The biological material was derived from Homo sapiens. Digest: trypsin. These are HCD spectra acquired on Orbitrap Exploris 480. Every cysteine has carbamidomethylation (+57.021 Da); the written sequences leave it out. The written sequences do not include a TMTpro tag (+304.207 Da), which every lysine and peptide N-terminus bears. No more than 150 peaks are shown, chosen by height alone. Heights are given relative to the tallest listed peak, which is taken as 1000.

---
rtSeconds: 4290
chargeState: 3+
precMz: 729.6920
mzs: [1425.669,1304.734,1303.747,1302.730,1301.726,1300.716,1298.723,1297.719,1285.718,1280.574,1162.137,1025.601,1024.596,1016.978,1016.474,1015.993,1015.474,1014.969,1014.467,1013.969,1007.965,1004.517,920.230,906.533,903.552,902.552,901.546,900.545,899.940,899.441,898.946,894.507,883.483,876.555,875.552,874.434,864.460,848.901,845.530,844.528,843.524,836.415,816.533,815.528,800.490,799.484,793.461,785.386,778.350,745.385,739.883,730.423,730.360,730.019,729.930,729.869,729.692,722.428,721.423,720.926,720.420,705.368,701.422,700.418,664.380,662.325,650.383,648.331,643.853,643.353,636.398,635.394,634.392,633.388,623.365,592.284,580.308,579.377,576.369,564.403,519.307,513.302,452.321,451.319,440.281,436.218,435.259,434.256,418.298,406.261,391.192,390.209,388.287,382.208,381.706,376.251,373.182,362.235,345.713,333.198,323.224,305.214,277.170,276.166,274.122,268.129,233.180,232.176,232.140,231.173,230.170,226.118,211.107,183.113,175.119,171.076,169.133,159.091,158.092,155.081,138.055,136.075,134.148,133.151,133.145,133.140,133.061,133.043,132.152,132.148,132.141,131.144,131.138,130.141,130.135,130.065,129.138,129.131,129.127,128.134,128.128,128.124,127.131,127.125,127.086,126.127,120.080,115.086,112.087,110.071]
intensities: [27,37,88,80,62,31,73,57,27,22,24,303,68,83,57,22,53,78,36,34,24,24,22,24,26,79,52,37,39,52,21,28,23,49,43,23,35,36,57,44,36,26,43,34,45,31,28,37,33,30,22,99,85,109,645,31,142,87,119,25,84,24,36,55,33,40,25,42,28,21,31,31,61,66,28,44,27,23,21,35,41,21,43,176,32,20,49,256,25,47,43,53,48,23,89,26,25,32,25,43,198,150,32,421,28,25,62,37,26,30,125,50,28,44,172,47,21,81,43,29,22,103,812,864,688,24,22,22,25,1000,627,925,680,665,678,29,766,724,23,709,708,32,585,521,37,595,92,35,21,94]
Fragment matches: 132.148 [reporter ion], 131.144 [reporter ion], 133.151 [reporter ion], 134.148 [reporter ion], 129.138 [reporter ion], 129.131 [reporter ion], 128.134 [reporter ion], 128.128 [reporter ion], 133.145 [reporter ion], 131.138 [reporter ion], 130.135 [reporter ion], 130.141 [reporter ion], 132.141 [reporter ion], 126.127 [reporter ion], 127.131 [reporter ion], 127.125 [reporter ion], 276.166 [y2], 175.119 [y1], 305.214 [tag ion], 729.692 [precursor 3+], 136.075 [imm(Y)], 381.706 [b4 2+], 390.209 [y3], 899.441 [b12 2+], 592.284 [b7 2+], 158.092 [y1-NH3], 899.940 [b12 2+ M+1], 785.386 [b10 2+], 848.901 [y13 2+], 778.350 [y6], 128.124 [reporter ion], 277.170 [y2 M+1], 745.385 [b4-NH3], 1425.669 [y11], 376.251 [b1], 132.152 [reporter ion], 373.182 [y3-NH3], 133.140 [reporter ion], 705.368 [b9 2+], 1004.517 [y8], 129.127 [reporter ion], 382.208 [b4 2+ M+1], 133.043 [imm(C(cam))], 112.087 [imm(R-NH3)]
Leading candidate: ADRDQ(+0.98)YELLCLDNTR
Confidence: probable, 95%
Also possible: none found
PTMs: deamidation on Q5; Molecular formula: C85[13C]7H148N24[15N]2O33S; Monoisotopic mass: 2186.0598 Da; Mass error: -2.6 ppm; Cleavages seen: 9 of 14; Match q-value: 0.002; From protein: Serotransferrin (TF, P02787); Protein positions: 237-251; Organism: Homo sapiens; Observed mass: 2186.054 Da; Order taken from the database: R3-D4, Q5-E7, L11-D12